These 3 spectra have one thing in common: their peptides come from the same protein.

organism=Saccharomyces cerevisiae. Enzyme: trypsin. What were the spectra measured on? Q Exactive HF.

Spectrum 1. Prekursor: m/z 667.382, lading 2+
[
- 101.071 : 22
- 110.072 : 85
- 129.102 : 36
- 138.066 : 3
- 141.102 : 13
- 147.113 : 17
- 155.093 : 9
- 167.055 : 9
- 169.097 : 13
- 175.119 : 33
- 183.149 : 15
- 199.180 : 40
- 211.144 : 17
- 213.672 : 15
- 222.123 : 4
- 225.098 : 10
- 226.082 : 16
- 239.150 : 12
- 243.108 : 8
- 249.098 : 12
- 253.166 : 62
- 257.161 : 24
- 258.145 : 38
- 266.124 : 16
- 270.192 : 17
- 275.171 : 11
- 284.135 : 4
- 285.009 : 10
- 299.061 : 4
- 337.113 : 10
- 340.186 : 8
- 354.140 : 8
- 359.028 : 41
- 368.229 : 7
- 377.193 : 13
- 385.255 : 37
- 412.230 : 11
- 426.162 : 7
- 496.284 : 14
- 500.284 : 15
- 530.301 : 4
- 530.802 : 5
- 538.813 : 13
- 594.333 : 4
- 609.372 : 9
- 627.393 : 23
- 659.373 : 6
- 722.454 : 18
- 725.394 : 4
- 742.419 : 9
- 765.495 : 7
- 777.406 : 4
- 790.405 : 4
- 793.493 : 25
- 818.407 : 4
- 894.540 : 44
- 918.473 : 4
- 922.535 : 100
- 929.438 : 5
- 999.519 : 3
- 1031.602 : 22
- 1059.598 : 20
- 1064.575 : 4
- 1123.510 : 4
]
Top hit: LRPEILAEHQK (prob. 0.99)
Fragment annotation: {"101.071": "imm(Q)", "110.072": "imm(H)", "129.102": "y1-18", "147.113": "y1", "253.166": "b2-17", "257.161": "y2-18", "258.145": "y2-17", "266.124": "int. HQ", "270.192": "b2", "275.171": "y2", "340.186": "int. PEI", "412.230": "y3", "496.284": "b4", "530.301": "b9^2+", "530.802": "b9^2+ isotope", "594.333": "b10^2+", "609.372": "b5", "722.454": "b6", "725.394": "y6", "765.495": "a7", "793.493": "b7", "894.540": "a8", "922.535": "b8", "1031.602": "a9", "1059.598": "b9", "1064.575": "y9"}

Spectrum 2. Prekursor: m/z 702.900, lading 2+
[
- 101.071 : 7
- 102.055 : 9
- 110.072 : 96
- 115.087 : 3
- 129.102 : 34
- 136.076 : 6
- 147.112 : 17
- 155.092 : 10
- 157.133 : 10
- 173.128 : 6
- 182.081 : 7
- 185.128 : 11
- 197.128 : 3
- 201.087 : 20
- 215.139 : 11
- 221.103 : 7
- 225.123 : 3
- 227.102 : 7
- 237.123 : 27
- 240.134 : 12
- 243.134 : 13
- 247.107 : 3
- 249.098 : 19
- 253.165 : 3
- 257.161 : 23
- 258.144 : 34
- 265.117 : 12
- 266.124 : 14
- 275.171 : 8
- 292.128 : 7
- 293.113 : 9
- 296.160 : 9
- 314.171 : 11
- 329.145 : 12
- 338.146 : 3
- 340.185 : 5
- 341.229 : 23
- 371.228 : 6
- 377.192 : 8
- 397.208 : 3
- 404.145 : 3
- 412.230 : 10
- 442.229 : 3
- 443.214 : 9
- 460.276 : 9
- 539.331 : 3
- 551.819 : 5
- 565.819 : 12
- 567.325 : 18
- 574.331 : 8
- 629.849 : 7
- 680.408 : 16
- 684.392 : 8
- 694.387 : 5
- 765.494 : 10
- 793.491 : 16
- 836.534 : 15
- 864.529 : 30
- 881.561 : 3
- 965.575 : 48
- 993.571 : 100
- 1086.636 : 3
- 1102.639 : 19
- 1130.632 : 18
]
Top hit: ALRPEILAEHQK (prob. 0.99)
Fragment annotation: {"101.071": "imm(Q)", "102.055": "imm(E)", "110.072": "imm(H)", "129.102": "y1-18", "147.112": "y1", "157.133": "a2", "185.128": "b2", "201.087": "int. AE", "215.139": "int. EI-28", "225.123": "int. EI-18", "227.102": "int. PE", "243.134": "int. EI", "257.161": "y2-18", "258.144": "y2-17", "266.124": "int. HQ", "275.171": "y2", "296.160": "int. LAE-18", "314.171": "int. LAE", "338.146": "int. AEH", "340.185": "int. PEI", "341.229": "b3", "412.230": "y3", "539.331": "a5", "565.819": "b10^2+", "567.325": "b5", "629.849": "b11^2+", "680.408": "b6", "694.387": "prec-17^2+", "765.494": "a7", "793.491": "b7", "836.534": "a8", "864.529": "b8", "965.575": "a9", "993.571": "b9", "1102.639": "a10", "1130.632": "b10"}

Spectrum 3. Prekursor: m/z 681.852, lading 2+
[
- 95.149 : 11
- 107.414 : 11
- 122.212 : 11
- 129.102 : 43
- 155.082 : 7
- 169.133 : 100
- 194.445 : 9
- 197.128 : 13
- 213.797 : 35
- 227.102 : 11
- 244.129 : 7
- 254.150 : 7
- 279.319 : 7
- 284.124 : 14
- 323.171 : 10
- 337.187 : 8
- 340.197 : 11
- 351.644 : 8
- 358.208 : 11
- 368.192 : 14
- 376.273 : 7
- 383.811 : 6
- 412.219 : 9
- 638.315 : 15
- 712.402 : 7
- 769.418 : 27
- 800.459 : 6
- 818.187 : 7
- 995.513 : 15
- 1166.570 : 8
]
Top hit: PVGNPEGPEKPNK (prob. 0.99)
Fragment annotation: {"129.102": "y1-18", "155.082": "int. GP", "169.133": "a2", "197.128": "b2", "227.102": "int. PE", "244.129": "y2-17", "254.150": "b3", "284.124": "int. PEG", "340.197": "y3-18", "358.208": "y3", "368.192": "b4", "412.219": "int. GPEK", "638.315": "int. PEGPEK", "712.402": "y6", "769.418": "y7", "995.513": "y9", "1166.570": "y11"}

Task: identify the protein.
Fructose-bisphosphate aldolase (FBA1, P14540).

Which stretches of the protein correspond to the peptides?
ALRPEILAEHQK (235-246), LRPEILAEHQK (236-246), PVGNPEGPEKPNK (314-326).

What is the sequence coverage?
The peptides include 25 of the 359 residues of the protein (7%).